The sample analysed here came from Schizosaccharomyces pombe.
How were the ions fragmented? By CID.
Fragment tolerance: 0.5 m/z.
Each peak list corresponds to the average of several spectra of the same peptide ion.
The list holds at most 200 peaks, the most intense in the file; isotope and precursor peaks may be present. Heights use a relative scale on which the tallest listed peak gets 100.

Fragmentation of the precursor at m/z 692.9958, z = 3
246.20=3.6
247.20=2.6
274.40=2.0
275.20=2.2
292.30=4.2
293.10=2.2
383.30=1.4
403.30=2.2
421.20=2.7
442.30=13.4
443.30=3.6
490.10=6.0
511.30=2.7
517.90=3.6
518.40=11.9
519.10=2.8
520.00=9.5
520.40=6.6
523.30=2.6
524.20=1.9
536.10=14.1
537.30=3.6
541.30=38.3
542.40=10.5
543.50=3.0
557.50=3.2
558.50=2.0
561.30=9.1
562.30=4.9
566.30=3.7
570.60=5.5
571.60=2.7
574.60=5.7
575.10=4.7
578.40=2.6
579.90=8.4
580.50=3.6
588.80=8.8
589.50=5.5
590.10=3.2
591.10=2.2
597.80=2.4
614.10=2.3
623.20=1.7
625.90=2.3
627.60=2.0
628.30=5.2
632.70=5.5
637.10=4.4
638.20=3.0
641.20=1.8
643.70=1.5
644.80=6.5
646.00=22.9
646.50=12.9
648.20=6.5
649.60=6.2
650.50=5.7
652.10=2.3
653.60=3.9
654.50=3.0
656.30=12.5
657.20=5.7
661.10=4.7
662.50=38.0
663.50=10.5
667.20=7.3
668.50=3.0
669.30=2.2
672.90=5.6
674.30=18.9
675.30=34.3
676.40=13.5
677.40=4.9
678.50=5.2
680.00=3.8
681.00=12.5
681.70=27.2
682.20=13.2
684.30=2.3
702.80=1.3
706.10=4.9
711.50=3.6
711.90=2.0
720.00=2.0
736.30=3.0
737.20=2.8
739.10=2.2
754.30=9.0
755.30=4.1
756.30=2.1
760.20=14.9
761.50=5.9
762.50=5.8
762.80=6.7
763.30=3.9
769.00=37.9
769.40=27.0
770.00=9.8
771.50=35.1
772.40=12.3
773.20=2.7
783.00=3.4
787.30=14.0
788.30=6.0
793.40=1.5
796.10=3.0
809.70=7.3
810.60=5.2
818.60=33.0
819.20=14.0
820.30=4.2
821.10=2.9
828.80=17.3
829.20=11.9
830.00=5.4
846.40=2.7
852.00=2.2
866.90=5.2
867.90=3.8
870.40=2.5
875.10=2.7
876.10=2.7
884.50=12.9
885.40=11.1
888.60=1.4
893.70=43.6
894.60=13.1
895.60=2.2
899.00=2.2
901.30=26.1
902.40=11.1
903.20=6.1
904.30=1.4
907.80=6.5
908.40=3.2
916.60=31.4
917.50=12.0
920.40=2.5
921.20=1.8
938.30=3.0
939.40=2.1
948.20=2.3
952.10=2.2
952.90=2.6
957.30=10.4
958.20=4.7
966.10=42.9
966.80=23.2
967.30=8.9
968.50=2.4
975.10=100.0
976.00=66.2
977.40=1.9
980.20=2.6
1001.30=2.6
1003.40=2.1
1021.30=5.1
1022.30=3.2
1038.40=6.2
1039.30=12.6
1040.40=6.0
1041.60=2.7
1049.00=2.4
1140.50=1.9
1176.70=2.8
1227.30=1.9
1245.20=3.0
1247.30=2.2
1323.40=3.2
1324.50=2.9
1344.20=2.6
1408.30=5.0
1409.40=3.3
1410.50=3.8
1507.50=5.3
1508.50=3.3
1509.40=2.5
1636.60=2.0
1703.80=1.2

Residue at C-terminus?
Lysine, K.

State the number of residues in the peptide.
Residue count: 18.

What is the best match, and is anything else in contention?
KYEDMSPSTHNMDVPVVK
Estimated probability: 0.99
Other contenders: none

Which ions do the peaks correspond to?
y5+ (541.30) | y6+ (656.30) | y7+ (787.30) | y8+ (901.30) | y9+ (1038.40) | y12++ (662.50) | y13+ (1410.50) | y14++ (771.50) | y15++ (828.80) | y16++ (893.70) | y17++ (975.10) | b4+ (536.10) | b5+ (667.20) | b6+ (754.30) | b8+ (938.30) | b9+ (1039.30) | b10++ (588.80) | b11++ (646.00) | b13++ (769.00) | b14++ (818.60) | b16++ (916.60) | b17++ (966.10) | y10-H2O++ (561.30) | y16-H2O++ (884.50) | b10-H2O++ (579.90) | y9++ or b9++ (520.00) | b13-NH3++ or b13-H2O++ (760.20) | b17-NH3++ or b17-H2O++ (957.30) | y5+ iso1 (542.40) | y6+ iso1 (657.20) | b6+ iso1 (755.30) | y7+ iso1 (788.30) | y8+ iso1 (902.40) | b8+ iso1 (939.40) | b9+ iso1 (1040.40)

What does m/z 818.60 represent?
m/z 818.60 = b14++; the first 14 residues (KYEDMSPSTHNMDV), charge 2+.